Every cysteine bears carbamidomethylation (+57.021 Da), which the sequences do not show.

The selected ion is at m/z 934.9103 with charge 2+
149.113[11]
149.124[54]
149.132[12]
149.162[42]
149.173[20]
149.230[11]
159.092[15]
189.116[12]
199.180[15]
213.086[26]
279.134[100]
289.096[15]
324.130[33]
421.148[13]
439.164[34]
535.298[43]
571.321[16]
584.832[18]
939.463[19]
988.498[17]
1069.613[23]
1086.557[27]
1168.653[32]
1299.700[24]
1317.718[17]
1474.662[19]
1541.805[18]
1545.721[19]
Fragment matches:
m/z 1474.662: y12
m/z 1545.721: y13
m/z 324.130: b3
Best match: ADHAYCCIEMGLGMIK
Confidence: possible

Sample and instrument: The sample was prepared from Homo sapiens. Sample conditions: material: retinal pigment epithelium, organelle-enriched fraction; clinical group: early AMD (Minnesota Grading System stage 2). Digestion protease: trypsin. What were the spectra measured on? Orbitrap Fusion Lumos.